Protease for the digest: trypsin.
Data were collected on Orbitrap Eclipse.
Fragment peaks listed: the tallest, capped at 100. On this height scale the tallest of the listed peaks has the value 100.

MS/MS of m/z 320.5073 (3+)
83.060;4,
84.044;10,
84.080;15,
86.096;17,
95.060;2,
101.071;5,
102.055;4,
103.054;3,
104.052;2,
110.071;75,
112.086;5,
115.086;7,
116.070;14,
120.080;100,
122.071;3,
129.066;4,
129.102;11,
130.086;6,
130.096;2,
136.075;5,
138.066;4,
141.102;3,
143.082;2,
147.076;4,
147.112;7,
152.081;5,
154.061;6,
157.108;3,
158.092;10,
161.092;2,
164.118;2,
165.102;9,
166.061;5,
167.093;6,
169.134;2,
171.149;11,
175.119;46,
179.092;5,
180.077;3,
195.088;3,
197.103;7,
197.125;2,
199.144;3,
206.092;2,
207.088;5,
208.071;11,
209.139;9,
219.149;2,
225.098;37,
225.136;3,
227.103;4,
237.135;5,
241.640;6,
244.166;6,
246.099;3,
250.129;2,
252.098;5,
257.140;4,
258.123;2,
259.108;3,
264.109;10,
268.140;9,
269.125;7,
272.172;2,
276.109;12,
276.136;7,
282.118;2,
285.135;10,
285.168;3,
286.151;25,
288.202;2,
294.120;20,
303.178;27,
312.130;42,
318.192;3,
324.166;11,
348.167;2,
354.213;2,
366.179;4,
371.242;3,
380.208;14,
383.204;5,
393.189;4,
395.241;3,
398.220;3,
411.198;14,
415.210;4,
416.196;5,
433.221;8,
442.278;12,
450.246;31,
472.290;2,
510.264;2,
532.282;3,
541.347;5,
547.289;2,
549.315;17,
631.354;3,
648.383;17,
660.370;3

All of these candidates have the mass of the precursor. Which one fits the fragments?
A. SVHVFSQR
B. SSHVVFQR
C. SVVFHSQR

B fits best.

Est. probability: 0.98
Peak labels:
m/z 120.080: immonium F
m/z 110.071: immonium H
m/z 175.119: y1+
m/z 312.130: b3+
m/z 225.098: int SH
m/z 450.246: y3+
m/z 303.178: y2+
m/z 286.151: y2-NH3+
m/z 294.120: b3-H2O+
m/z 648.383: y5+
m/z 549.315: y4+
m/z 411.198: b4+
m/z 171.149: int VV-CO
m/z 324.166: int SHV
m/z 84.044: immonium Q-NH3
m/z 158.092: y1-NH3+
m/z 209.139: int HV-CO
m/z 433.221: y3-NH3+
m/z 197.103: int SH-CO
m/z 276.136: int FQ
m/z 101.071: immonium Q
m/z 383.204: a4+
m/z 112.086: immonium R-NH3
m/z 237.135: int HV
m/z 207.088: int SH-H2O
m/z 393.189: b4-H2O+
m/z 147.076: a2+
m/z 631.354: y5-NH3+
m/z 285.168: y2-H2O+
m/z 199.144: int VV
m/z 157.108: y1-H2O+
m/z 510.264: b5+